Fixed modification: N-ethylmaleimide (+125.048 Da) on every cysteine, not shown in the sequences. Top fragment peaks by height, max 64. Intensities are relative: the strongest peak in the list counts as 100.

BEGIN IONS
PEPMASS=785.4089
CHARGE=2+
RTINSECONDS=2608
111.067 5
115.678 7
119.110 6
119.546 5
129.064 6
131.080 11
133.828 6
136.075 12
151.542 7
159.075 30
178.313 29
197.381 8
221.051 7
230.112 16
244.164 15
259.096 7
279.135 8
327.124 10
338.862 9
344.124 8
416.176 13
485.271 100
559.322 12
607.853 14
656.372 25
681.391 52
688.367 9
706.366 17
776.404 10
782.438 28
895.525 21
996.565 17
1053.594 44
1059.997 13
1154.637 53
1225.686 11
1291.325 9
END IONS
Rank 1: SAADATGTLTPVPGSPK
Chance of being right: 0.99
PTMs: none; Theoretical neutral mass: 1568.8046 Da; Bond coverage: 11 of 16; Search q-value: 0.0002; Organism: Rhodotorula toruloides
Ion assignments: a_2 131.08 | b_2 159.08 | b_3 230.11 | y_2 244.16 | b_4-H2O 327.12 | b_5 416.18 | y_5 485.27 | y_7 681.39 | y_15++ 706.37 | precursor-H2O++ 776.40 | y_8 782.44 | y_9 895.53 | y_10 996.57 | y_11 1053.59 | y_12 1154.64 | y_13 1225.69

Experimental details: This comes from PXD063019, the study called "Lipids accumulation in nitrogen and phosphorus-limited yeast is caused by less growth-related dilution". Species listed for the study: Yarrowia lipolytica and Rhodotorula toruloides. Sample details: strain: IFO0880; material: cells; method: label-free data-dependent acquisition, Orbitrap Fusion Lumos. The proteins underwent trypsin digestion. The method of fragmentation was HCD.